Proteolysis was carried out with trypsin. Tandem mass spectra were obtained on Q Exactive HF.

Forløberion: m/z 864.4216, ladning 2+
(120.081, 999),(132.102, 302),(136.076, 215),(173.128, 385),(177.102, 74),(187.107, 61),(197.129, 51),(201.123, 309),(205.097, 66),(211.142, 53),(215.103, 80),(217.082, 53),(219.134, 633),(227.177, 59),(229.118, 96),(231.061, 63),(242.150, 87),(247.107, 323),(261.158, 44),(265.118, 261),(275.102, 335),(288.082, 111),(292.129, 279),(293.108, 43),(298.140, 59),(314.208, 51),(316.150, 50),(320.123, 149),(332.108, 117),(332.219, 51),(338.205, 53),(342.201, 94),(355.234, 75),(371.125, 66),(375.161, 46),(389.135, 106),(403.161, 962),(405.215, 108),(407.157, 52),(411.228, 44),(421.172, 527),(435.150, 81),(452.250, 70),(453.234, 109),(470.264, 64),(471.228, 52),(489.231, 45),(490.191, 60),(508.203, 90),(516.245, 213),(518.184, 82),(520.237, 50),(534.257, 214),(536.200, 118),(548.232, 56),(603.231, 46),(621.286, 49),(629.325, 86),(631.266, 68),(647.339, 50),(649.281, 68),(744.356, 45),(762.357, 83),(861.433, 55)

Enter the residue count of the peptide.
Residue count: 15.

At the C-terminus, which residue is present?
Residue: leucine or isoleucine (L/I).

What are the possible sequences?
EYQLLDVTDDGFLSL
Chance of being right: 99%
Not ruled out: none

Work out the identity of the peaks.
120.081 → imm. F
132.102 → y1
136.076 → imm. Y
177.102 → int GF-CO
187.107 → int DV-CO
201.123 → y2-H2O
205.097 → int GF
215.103 → int DV
217.082 → int TD
219.134 → y2
227.177 → int LL
229.118 → int LD
231.061 → int DD
242.150 → int QL
261.158 → int FL
265.118 → a2
275.102 → b2-H2O
288.082 → int DDG
292.129 → int YQ
298.140 → int DVT-H2O
314.208 → y3-H2O
316.150 → int DVT
320.123 → int DGF
332.108 → int TDD
332.219 → y3
342.201 → int LLD
355.234 → int QLL
403.161 → b3-H2O
405.215 → int YQL
421.172 → b3
435.150 → int DDGF
470.264 → int QLLD
516.245 → b4-H2O
534.257 → b4
629.325 → b5-H2O
647.339 → b5
744.356 → b6-H2O
762.357 → b6
861.433 → b7

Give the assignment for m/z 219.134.
The signal at m/z 219.134 corresponds to y2, namely the last 2 residues (SL), charge 1+.